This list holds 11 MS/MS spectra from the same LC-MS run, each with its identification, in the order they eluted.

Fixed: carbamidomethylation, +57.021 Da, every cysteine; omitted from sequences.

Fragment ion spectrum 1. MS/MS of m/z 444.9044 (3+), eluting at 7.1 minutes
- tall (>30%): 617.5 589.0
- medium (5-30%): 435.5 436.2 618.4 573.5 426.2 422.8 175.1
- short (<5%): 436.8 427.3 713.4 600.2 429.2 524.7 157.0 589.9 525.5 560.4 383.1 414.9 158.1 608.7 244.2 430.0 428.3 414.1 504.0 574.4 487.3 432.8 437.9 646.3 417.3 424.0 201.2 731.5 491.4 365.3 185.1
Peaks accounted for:
ion	m/z
b2	157.0
y9^2	524.7
y10^2	560.4
y11^2	589.0
b7	600.2
y12^2	617.5
Suggested sequence: VGGASEVEISEKK [0.99]
Modified residues: none | Chemical formula: C56H97N15O22 | Source protein: Chaperonin Hsp60, mitochondrial, putative (Tb11.01.6680, Q381T1) | Position in protein: 396-408 | Observed mass: 1331.691 Da | Stretches of unproven order: S5-V7, E8-K13

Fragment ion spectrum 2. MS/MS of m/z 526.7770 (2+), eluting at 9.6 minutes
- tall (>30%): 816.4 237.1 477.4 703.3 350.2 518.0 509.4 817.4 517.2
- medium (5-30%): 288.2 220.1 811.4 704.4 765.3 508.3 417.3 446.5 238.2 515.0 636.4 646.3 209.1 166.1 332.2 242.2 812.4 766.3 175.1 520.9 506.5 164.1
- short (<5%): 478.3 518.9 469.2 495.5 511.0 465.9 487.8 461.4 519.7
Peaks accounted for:
ion	m/z
y1	175.1
a2	209.1
b2-NH3	220.1
b2	237.1
y2	288.2
b3-H2O	332.2
b3	350.2
y3	417.3
y8^2	477.4
precursor-H2O^2	518.0
b6	636.4
y5	646.3
y6	703.3
y6+i	704.4
b7	765.3
b7+i	766.3
y7	816.4
y7+i	817.4
Suggested sequence: VHLGNDELR [0.99]
Modified residues: none | Chemical formula: C44H73N15O15 | Source protein: Flagellar attachment zone protein 1 conserved domain-containing protein (TB927.1.4310, Q4GYE7) | Position in protein: 1373-1381 | Observed mass: 1051.539 Da | Stretches of unproven order: N5-D6

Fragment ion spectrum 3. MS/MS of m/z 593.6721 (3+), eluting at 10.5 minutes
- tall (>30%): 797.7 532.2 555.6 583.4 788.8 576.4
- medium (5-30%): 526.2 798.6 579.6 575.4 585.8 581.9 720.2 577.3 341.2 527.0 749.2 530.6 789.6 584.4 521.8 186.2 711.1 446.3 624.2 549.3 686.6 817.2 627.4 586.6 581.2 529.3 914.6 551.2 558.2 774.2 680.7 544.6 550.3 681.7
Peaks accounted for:
ion	m/z
b2	186.2
y3	341.2
b15^3 or y15-H2O^3	526.2
y15^3	532.2
b11^2	544.6
y5	555.6
y12^2	624.2
y13^2	680.7
b14-H2O^2	711.1
b14^2	720.2
y14^2 or y7	749.2
b15^2	788.8
y15^2	797.7
b16^2	817.2
Suggested sequence: GKPHLIIGTIGHVDHGK [0.99]
Modified residues: none | Chemical formula: C80H131N25O21 | Source protein: Elongation factor TU, putative (Tb10.389.0070, Q388R1) | Position in protein: 21-37 | Observed mass: 1777.994 Da | Stretches of unproven order: G1-K2, P3-H4, I6-G11, V13-D14

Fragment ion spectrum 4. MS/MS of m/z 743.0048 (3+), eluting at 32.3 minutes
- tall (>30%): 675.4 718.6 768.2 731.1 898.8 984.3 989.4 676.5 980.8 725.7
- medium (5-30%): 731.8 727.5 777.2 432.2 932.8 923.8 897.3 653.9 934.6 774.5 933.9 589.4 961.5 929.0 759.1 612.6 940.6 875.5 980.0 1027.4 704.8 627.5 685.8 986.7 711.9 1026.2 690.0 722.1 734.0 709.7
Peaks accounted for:
ion	m/z
y4	432.2
b11^2	612.6
y6	675.4
y6+i	676.5
b13-H2O^2	718.6
b13^2	727.5
b14-H2O^2	768.2
y7	774.5
b14^2	777.2
y8	875.5
y16^2	897.3
b16^2	898.8
y17^2	932.8
y18^2	989.4
b19^2	1027.4
Suggested sequence: SYLADVDKDESETVNEAGER [0.99]
Modified residues: none | Chemical formula: C91H143N25O40 | Source protein: Uncharacterized protein (Tb07.28B13.860, Q57WE2) | Position in protein: 174-193 | Observed mass: 2225.993 Da | Stretches of unproven order: S1-Y2, D5-S11, N15-E16, A17-E19

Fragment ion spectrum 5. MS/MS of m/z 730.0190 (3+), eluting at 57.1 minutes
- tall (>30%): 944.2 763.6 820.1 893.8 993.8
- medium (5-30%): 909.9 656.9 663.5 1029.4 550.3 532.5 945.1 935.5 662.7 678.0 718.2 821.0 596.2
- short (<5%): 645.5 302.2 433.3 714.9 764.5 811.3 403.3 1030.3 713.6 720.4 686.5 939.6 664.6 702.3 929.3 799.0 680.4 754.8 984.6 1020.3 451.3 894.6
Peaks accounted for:
ion	m/z
b3	302.2
b4	403.3
b5	550.3
b6-H2O	645.5
b6	663.5
b6+i	664.6
y10^2	678.0
b7-H2O	702.3
y12^2	763.6
y13^2	820.1
y14^2	893.8
y15^2	944.2
y16^2	993.8
Suggested sequence: MAVTFIGNNTCIQEMFRR [0.99]
Modified residues: only the fixed ones | Chemical formula: C93H150N28O27S3 | Source protein: Tubulin beta chain (TB927.1.2330, Q4GYY6) | Position in protein: 363-380 | Observed mass: 2187.035 Da | Stretches of unproven order: M1-A2, G7-N8, N9-R18

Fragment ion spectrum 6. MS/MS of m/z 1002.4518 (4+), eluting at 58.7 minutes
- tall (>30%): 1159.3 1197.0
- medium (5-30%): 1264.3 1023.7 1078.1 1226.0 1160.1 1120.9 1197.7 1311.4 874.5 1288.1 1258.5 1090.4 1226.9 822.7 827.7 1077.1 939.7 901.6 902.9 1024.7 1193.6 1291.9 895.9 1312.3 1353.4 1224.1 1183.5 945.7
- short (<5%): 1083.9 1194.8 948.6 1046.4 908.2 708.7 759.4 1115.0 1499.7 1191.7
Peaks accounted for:
ion	m/z
y6 or y21^3	874.5
b10-H2O	1090.4
y28^3	1159.3
y29^3	1197.0
y30^3	1226.0
b22^2	1288.1
y21^2	1311.4
Suggested sequence: FANSLDEYAPYDPEKDSHFHPIQIGNFDEYEYR [0.90]
Modified residues: none | Chemical formula: C183H248N44O59 | Source protein: Small ribosomal subunit protein mS29 (Tb06.3A7.780, Q585C2) | Position in protein: 378-410 | Observed mass: 4005.778 Da | Stretches of unproven order: F1-N3, D6-D12, P13-I22, Q23-R33

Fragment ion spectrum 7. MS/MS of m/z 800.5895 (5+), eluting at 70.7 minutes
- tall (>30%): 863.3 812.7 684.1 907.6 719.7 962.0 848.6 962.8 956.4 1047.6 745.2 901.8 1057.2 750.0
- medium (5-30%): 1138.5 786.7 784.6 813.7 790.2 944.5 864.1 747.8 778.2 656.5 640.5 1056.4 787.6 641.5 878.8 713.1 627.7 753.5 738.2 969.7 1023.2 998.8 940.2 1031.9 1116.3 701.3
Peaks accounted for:
ion	m/z
y10^2	627.7
b11^2	640.5
y5	656.5
b6	701.3
y6	784.6
y14^2	812.7
y15^2	863.3
y23^3	907.6
y24^3	962.0
b16^2	969.7
y18^2	1031.9
b18^2	1056.4
b10	1116.3
Suggested sequence: VKEDNDDGDQYCCKPLSSYTGEAILDQLKPWLLK [0.90]
Modified residues: only the fixed ones | Chemical formula: C175H272N44O59S2 | Source protein: Retrotransposon hotspot (RHS) protein 1 (Tb927.5.295b, B2ZWB7) | Position in protein: 568-601 | Observed mass: 3997.911 Da | Stretches of unproven order: V1-D6, D7-Q10, C12-L16, G21-I24, L25-L28, P30-K34

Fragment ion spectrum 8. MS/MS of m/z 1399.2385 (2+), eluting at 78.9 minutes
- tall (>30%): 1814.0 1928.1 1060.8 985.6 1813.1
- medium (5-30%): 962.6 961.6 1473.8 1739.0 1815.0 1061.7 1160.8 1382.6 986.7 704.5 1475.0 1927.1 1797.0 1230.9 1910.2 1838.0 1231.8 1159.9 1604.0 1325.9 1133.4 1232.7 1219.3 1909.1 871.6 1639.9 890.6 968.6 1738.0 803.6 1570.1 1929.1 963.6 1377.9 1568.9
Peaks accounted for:
ion	m/z
y6	704.5
y7	803.6
b8	871.6
y8	890.6
y9	961.6
b9-NH3	968.6
b9	985.6
b9+i	986.7
y10	1060.8
y10+i	1061.7
y11	1159.9
y12	1230.9
y12+i	1231.8
y14	1473.8
y14+i	1475.0
b16	1738.0
y17	1813.1
y18-H2O	1909.1
y18-NH3	1910.2
y18	1927.1
Suggested sequence: VVYATHSLNPLENEAVVASVLTDLSR [0.90]
Modified residues: none | Chemical formula: C123H201N33O41 | Source protein: SAM-dependent MTase RsmB/NOP-type domain-containing protein (Tb11.01.8230, Q381D3) | Position in protein: 551-576 | Observed mass: 2796.462 Da | Stretches of unproven order: V1-L8, P10-E12, N13-E14, L21-R26

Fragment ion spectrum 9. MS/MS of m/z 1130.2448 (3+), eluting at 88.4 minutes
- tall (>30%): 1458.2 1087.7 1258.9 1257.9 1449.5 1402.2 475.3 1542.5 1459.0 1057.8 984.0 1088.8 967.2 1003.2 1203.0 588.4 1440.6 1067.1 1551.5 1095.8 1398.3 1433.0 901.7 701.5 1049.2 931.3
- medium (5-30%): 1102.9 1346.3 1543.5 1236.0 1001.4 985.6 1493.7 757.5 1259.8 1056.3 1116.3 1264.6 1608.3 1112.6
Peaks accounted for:
ion	m/z
y5	475.3
y6	588.4
y7	701.5
y9	901.7
b18^2	931.3
b20-H2O^2 or b20-NH3^2	1001.4
y32^3 or b21-H2O^2	1057.8
y11	1087.7
y11+i	1088.8
y26-H2O^2 or b25-H2O^2	1236.0
y13	1257.9
b29^2	1458.2
b33^2	1608.3
Suggested sequence: AFIHPSFTAPEAASSTMNASIGLGESLLLSVGGR [0.90]
Modified residues: none | Chemical formula: C149H238N40O48S | Source protein: RNase III domain-containing protein (Tb11.46.0012, Q386W4) | Position in protein: 78-111 | Observed mass: 3387.713 Da | Stretches of unproven order: A1-N18, A19-I21, G22-L23, G24-E25, S26-L27, S30-G33

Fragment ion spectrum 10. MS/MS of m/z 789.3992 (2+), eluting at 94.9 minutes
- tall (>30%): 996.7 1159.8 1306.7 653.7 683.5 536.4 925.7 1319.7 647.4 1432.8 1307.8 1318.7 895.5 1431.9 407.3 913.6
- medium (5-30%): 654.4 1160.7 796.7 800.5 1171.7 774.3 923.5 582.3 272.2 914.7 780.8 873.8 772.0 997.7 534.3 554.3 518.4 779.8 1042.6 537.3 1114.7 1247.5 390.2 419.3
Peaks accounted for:
ion	m/z
b3	272.2
y3	407.3
b4	419.3
y4-H2O	518.4
y4	536.4
y4+i	537.3
a5	554.3
b5	582.3
y5	683.5
precursor-H2O^2	780.8
y6	796.7
b8	895.5
y7	925.7
y8	996.7
y8+i	997.7
b9	1042.6
y9	1159.8
y9+i	1160.7
b10	1171.7
y10	1306.7
y10+i	1307.8
b11	1318.7
b12	1431.9
b12+i	1432.8
Suggested sequence: DGVFYAELFEFLK [0.99]
Modified residues: none | Chemical formula: C78H108N14O21 | Observed mass: 1576.784 Da | Stretches of unproven order: D1-V3

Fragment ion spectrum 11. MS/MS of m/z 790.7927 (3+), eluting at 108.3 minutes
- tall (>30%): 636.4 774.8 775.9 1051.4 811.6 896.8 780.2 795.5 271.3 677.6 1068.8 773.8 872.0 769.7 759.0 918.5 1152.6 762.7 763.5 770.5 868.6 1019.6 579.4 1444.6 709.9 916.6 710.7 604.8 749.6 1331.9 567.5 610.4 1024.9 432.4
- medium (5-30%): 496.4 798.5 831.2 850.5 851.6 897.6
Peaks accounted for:
ion	m/z
b5	496.4
y5	579.4
y6	636.4
y7	749.6
b8 or b16^2	811.6
y16^2	831.2
y8	850.5
b18^2	896.8
y20^2	1051.4
Suggested sequence: GLVLLDVTPLSLGIETLGGVFTR [0.90]
Modified residues: none | Chemical formula: C109H184N26O32 | Source protein: Heat shock 70 kDa protein, mitochondrial, putative (Tb06.4F7.750, Q585X3) | Position in protein: 408-430 | Observed mass: 2369.356 Da | Stretches of unproven order: G1-V3, D6-V7, T8-E15, G19-R23

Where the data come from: This sample is of Trypanosoma brucei brucei TREU927 origin. Sample details: strain: TREU927; material: affinity-purified mitoribosomal small subunit assembly intermediate. Protease used: trypsin. Acquisition instrument: LTQ Orbitrap Elite. Fragment m/z values are accurate only to about 0.5.